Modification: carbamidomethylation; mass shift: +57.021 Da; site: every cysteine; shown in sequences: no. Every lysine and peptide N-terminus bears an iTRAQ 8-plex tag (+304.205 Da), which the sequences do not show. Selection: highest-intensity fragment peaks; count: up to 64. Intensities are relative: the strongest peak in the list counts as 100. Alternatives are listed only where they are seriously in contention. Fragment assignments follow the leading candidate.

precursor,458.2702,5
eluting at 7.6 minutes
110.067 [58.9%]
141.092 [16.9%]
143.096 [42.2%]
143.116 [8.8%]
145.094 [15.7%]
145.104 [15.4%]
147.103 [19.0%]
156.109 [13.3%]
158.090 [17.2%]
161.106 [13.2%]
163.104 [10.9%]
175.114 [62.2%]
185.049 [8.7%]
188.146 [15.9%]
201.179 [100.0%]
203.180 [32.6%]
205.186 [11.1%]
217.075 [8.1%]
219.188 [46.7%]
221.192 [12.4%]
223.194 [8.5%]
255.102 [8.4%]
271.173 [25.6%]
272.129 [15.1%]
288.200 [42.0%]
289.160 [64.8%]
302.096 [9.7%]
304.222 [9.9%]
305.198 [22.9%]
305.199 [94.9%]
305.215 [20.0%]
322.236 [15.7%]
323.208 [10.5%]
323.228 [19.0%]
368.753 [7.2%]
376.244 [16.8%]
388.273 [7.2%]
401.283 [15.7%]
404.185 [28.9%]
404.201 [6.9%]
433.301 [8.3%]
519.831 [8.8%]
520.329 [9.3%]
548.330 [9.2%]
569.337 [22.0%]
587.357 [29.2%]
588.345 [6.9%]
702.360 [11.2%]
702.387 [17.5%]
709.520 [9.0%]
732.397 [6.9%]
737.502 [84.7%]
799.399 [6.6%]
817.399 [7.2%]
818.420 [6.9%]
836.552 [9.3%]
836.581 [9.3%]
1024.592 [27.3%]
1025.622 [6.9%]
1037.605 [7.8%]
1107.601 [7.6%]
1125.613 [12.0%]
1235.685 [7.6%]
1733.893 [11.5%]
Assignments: y2 (288.200) | y3 (401.283) | y5 (587.357) | y6 (702.387) | y7 (817.399) | b1 (737.502) | b2 (836.581) | b4++ (519.831) | y1-NH3 (158.090) | y2-NH3 (271.173) | y5-H2O (569.337) | y7-H2O (799.399) | a1 (709.520) | DEG internal (302.096) | b4++ M+1 (520.329)
Potential peptides: {"KVSDKDDEGIIR": "very high, 99%"}
Modifications: only the fixed ones
Chemical formula: C78[13C]21H171N26[15N]3O31
Share of listed intensity explained: 24%
Protein match: Protein argonaute (Ahy_A07g031552, A0A445C479)
Organism: Arachis hypogaea

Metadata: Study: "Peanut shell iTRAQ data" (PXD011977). The sample comes from Arachis hypogaea. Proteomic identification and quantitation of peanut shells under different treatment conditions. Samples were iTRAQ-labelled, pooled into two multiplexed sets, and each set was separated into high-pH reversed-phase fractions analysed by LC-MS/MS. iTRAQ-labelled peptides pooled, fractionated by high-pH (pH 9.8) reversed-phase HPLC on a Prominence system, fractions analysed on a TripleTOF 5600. Proteins were cut into peptides with trypsin. Recorded on TripleTOF 5600.